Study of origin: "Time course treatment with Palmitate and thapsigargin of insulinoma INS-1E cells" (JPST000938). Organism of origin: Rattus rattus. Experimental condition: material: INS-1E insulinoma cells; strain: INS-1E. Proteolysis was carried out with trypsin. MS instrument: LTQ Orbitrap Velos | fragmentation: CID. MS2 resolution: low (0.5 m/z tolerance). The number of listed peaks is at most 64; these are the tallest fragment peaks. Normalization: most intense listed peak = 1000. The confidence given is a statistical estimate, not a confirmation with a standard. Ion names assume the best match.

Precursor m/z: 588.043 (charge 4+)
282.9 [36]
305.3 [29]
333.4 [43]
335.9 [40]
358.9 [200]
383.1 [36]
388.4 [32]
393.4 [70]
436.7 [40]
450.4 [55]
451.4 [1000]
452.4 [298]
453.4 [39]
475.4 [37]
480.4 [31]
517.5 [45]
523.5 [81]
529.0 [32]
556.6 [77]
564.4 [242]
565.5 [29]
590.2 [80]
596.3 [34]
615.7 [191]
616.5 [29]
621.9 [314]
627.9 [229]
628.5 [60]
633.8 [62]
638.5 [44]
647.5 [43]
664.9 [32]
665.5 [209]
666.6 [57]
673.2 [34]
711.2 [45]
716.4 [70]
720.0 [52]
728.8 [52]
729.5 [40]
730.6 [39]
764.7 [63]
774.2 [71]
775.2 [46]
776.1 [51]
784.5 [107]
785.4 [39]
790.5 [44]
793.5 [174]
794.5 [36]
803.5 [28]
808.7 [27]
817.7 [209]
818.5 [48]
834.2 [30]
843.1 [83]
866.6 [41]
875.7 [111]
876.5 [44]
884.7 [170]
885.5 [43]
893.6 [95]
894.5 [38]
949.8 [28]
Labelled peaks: 358.9 is b3++, 451.4 is y1+, 564.4 is y2+, 565.5 is y2+ 13C, 665.5 is y3+, 666.6 is y3+ 13C, 716.4 is b3+, 764.7 is y4+, 784.5 is b10-H2O++, 793.5 is b10++, 803.5 is b4+, 817.7 is y11++, 843.1 is b11++, 875.7 is y5-H2O+, 876.5 is y5-H2O+ 13C, 884.7 is b12-H2O++, 893.6 is y5+, 894.5 is y5+ 13C
Candidates, best first:
#1 [+304.2054]-M[+15.9949]YTSSDC[+57.0215]QYEVTIK[+304.2054] - secure
Mods: an iTRAQ 8-plex tag on the N-terminus, oxidation on M1, carbamidomethylation on C7 and an iTRAQ 8-plex tag on K14; Calculated mass: 2348.1490 Da; Matched intensity: 50%; Bond coverage: 7 of 13; Measured neutral mass: 2348.143 Da